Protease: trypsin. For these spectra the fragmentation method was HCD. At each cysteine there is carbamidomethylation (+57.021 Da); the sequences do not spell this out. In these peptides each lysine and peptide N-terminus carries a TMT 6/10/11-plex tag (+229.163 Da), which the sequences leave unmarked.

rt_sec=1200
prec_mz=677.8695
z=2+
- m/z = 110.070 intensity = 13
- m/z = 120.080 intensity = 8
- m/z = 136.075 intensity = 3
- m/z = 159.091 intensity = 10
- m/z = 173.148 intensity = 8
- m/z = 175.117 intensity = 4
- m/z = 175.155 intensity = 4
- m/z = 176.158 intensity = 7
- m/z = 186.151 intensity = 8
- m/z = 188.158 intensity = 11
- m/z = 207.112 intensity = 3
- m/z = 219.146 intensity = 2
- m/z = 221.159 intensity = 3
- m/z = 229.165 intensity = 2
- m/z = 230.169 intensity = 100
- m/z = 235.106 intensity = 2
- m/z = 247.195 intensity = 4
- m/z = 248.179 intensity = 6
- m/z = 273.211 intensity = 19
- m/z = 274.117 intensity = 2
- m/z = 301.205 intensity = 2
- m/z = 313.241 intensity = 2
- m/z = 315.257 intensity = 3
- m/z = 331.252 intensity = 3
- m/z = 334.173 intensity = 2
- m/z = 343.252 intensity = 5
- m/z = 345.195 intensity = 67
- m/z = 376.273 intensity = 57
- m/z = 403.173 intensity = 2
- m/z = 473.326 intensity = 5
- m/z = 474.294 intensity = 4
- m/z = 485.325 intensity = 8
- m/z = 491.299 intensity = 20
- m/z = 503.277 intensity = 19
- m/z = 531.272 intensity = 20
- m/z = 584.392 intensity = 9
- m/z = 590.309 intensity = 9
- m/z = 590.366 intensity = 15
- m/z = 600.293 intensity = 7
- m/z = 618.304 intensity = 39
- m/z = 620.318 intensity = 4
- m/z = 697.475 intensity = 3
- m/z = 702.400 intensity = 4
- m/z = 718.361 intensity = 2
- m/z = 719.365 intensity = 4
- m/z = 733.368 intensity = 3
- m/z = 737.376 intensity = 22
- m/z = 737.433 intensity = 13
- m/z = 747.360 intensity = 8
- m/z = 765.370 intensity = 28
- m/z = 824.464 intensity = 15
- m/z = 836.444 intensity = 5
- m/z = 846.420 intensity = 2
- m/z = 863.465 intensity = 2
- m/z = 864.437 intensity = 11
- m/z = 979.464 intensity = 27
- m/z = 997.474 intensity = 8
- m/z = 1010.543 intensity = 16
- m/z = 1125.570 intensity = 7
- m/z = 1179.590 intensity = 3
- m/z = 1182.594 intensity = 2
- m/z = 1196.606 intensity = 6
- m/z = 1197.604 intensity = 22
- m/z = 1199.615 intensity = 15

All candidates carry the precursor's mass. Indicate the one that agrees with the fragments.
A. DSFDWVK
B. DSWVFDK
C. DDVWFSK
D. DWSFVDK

Select D (DWSFVDK).

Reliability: almost certain
Annotated peaks:
m/z 120.080: Imm-F
m/z 159.091: Imm-W
m/z 207.112: internal SF-28
m/z 230.169: whole tag
m/z 235.106: internal SF
m/z 274.117: internal WS
m/z 334.173: internal SFV
m/z 345.195: b1
m/z 376.273: y1
m/z 491.299: y2
m/z 503.277: a2
m/z 531.272: b2
m/z 590.309: a3
m/z 590.366: y3
m/z 600.293: b3-18
m/z 618.304: b3
m/z 737.376: a4
m/z 737.433: y4
m/z 747.360: b4-18
m/z 765.370: b4
m/z 824.464: y5
m/z 836.444: a5
m/z 846.420: b5-18
m/z 864.437: b5
m/z 979.464: b6
m/z 1010.543: y6